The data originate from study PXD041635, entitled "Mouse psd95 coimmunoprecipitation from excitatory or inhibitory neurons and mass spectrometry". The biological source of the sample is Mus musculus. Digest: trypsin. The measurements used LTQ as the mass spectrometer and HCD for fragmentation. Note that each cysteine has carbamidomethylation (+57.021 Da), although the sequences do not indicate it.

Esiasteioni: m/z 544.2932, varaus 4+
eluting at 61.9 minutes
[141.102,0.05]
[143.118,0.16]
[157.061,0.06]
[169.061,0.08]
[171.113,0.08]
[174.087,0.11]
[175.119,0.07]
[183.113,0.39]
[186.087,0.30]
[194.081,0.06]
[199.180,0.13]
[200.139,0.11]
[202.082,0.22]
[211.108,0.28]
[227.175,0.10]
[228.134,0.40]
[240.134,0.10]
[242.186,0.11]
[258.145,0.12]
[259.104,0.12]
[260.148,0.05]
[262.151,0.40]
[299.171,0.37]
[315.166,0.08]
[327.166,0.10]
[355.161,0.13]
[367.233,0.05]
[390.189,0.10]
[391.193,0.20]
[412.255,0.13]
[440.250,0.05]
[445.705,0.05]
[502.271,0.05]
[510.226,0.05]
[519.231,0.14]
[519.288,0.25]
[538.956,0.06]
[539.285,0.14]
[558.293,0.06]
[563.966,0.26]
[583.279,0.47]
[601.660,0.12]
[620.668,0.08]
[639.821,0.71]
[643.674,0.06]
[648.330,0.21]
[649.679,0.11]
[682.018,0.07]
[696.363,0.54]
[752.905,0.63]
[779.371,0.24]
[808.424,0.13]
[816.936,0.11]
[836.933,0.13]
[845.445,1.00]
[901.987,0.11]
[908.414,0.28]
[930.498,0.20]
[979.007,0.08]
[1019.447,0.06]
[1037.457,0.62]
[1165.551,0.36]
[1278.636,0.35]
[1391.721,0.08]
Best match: LNSGLGQLILKEEMEKESR - confident, 99%
Modifications: none
Formula: C92H160N26O32S
Backbone bonds with an ion: 17 of 18
Source protein: Actin-binding LIM protein 1 (Ablim1, Q8K4G5)
Location: 694-712
Residues whose order the peaks leave open: L1-N2
Fragment assignments: 845.445: y14++, 639.821: y10++, 752.905: y12++, 1037.457: y8+, 696.363: y11++, 583.279: y9++, 228.134: b2+, 262.151: y2+, 299.171: LGQ internal, 1165.551: y9+, 1278.636: y10+, 186.087: GQ internal, 211.108: b2-NH3+, 908.414: y7+, 563.966: y14+++, 519.288: y4+, 779.371: y6+, 202.082: NS internal, 648.330: y5+, 930.498: y16++, 391.193: y3+, 143.118: GL-CO internal, 519.231: y8++, 199.180: LI-CO internal, 808.424: y13-NH3++, 412.255: LGQL internal, 836.933: y14-NH3++, 355.161: b4-NH3+, 601.660: y15+++, 259.104: NSG internal, 258.145: KE internal, 816.936: y13++, 901.987: y15++, 174.087: NS-CO internal, 649.679: y17+++, 242.186: LK internal, 200.139: a2+, 240.134: KE-H2O internal, 390.189: y6++, 227.175: LI internal, 315.166: b3+, 1391.721: y11+, 620.668: y16+++, 171.113: GL internal, 175.119: y1+, 1019.447: y8-H2O+, 510.226: y8-H2O++, 445.705: y7-H2O++, 260.148: y4++, 502.271: y12+++